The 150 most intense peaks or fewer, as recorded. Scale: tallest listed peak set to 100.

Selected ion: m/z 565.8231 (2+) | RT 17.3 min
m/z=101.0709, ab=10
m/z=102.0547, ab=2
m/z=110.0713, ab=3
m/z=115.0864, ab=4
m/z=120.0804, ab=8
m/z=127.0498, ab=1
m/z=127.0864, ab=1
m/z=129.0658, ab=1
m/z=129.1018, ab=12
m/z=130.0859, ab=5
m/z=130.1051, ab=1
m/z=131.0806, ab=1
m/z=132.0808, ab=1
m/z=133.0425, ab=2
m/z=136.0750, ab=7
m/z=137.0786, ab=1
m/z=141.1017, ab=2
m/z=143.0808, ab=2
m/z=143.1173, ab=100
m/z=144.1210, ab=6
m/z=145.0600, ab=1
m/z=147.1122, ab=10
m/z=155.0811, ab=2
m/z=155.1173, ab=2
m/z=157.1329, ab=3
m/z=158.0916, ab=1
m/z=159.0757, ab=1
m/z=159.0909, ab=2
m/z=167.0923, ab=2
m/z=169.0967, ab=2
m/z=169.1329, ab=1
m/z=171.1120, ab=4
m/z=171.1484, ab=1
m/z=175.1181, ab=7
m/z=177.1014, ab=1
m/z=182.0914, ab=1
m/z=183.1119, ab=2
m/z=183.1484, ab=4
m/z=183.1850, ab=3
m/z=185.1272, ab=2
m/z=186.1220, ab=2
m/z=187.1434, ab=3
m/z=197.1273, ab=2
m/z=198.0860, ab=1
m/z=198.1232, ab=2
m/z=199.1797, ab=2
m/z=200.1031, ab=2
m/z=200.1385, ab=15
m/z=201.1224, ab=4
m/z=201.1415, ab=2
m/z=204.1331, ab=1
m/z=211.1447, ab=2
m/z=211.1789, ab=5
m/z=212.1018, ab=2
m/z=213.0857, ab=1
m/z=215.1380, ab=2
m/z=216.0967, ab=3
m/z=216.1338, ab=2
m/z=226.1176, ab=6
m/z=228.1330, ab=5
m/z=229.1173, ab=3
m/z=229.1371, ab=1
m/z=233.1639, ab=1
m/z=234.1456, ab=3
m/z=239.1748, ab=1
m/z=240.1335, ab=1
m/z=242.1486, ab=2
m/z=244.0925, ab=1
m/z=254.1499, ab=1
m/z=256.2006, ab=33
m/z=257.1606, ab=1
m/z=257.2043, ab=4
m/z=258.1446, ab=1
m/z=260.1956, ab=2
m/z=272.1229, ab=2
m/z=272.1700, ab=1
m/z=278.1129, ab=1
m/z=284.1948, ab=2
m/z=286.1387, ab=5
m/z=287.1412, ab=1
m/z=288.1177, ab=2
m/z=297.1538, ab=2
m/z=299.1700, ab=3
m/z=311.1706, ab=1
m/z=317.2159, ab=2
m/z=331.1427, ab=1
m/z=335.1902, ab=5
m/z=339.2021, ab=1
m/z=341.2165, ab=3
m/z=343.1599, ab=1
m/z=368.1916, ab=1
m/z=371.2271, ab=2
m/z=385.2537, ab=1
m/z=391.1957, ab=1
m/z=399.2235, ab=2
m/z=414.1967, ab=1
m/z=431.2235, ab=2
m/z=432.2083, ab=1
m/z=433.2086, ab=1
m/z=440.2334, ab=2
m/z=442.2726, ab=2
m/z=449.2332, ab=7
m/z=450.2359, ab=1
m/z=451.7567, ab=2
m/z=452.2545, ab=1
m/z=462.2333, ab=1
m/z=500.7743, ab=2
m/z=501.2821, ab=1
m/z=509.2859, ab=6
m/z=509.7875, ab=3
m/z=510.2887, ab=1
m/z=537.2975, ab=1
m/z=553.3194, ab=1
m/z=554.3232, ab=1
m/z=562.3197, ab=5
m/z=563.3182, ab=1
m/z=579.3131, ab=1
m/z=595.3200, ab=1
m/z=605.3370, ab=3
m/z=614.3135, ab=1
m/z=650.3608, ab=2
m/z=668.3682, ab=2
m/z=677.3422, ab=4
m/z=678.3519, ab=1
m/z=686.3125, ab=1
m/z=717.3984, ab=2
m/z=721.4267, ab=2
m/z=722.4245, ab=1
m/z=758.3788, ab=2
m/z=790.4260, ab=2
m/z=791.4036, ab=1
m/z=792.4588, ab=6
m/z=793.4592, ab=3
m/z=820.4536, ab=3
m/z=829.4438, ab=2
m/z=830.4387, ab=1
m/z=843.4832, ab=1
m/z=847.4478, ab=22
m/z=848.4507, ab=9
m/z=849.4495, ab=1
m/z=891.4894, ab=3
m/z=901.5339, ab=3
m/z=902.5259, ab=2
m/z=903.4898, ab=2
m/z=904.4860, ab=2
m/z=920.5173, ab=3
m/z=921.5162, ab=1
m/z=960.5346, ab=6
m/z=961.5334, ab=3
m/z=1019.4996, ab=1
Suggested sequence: (+57.02)-IIGIDINTSK (0.90)
Chemical formula: C49H87N13O17; Monoisotopic mass: 1129.6343 Da; Error: -2.3 ppm; Share of listed intensity explained: 57%; Observed mass: 1129.632 Da; Stretches of unproven order: none
Labelled peaks: [(129.1018, "y1-18"), (130.0859, "y1-17"), (130.1051, "y1-18 isotope"), (143.1173, "a1"), (144.1210, "a1 isotope"), (147.1122, "y1"), (171.1120, "b1"), (198.0860, "int NT-18"), (200.1385, "int IN-28"), (201.1224, "int ID-28"), (201.1415, "int IN-28 isotope"), (216.0967, "int NT"), (216.1338, "y2-18"), (228.1330, "int IN"), (229.1173, "int ID"), (229.1371, "int IN isotope"), (234.1456, "y2"), (256.2006, "a2"), (257.2043, "a2 isotope"), (284.1948, "b2"), (286.1387, "int GID"), (287.1412, "int GID isotope"), (335.1902, "y3"), (341.2165, "b3"), (343.1599, "int DIN"), (399.2235, "int IGID"), (431.2235, "y4-18"), (432.2083, "y4-17"), (433.2086, "y4-17 isotope"), (449.2332, "y4"), (450.2359, "y4 isotope"), (562.3197, "y5"), (563.3182, "y5 isotope"), (677.3422, "y6"), (678.3519, "y6 isotope"), (790.4260, "y7"), (829.4438, "y8-18"), (847.4478, "y8"), (848.4507, "y8 isotope"), (849.4495, "y8 2nd isotope"), (960.5346, "y9"), (961.5334, "y9 isotope")]

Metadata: The digesting enzyme was trypsin. MS instrument: Q Exactive HF | fragmentation: HCD.